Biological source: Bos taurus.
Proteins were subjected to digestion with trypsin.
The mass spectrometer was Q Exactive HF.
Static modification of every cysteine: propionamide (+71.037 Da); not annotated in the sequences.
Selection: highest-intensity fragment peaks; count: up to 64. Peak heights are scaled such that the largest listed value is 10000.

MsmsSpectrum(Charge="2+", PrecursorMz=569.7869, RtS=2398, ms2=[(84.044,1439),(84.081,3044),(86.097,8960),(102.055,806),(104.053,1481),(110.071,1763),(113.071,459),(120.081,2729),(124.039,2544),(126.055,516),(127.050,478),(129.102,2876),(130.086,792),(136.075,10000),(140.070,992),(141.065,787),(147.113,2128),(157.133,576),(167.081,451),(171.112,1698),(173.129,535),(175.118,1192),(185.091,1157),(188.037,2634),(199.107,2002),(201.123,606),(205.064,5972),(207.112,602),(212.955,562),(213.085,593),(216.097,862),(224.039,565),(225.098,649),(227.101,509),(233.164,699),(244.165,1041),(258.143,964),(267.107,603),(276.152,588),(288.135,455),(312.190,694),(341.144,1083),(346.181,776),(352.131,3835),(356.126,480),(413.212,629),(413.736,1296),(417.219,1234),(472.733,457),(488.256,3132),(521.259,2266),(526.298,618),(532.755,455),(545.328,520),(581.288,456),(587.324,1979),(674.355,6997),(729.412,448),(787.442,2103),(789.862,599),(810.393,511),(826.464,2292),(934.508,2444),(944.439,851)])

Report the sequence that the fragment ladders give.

A precursor at m/z 569.7869 with charge 2+ means a neutral mass of 1137.559 Da.

With water plus a proton (19.018) as the starting point, the y ladder from the C-terminus reads:
y1 175.118: +156.100 = R
y3 346.181: +171.063 = a mass that would fit G + N
y4 417.219: +71.038 = A
y5 488.256: +71.037 = A
y6 587.324: +99.068 = V
y7 674.355: +87.031 = S
y8 787.442: +113.087 = L/I
y9 934.508: +147.066 = F
Subtract the last y ion from the whole peptide (MH+): 204.06 = a mass that would fit G + M(+15.99)

b ladder, starting at 1.007 for a proton, read from the N-terminus:
b2 205.064: +204.057 = a mass that would fit G + M(+15.99)
b3 352.131: +147.067 = F

What the steps support is [204.057]FLSVAA[171.063]R; they leave the rest open. Any L could be I.

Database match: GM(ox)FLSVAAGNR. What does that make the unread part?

The gap of 204.057 is GM(ox), calculated 204.057.
The gap of 171.063 is GN, calculated 171.064.
Whole peptide: calculated 1137.560 Da, measured 1137.559.

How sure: firm, 99%
Fragment ions: 175.118: y1+; 346.181: y3+; 417.219: y4+; 488.256: y5+; 587.324: y6+; 674.355: y7+; 787.442: y8+; 934.508: y9+; 205.064: b2+; 352.131: b3+; 141.065: b2-CH4SO+; 288.135: b3-CH4SO+; 171.112: internal VA; 173.129: internal LS-CO; 201.123: internal LS; 258.143: internal SVA; 86.097: imm L/I; 104.053: imm M; 120.081: imm F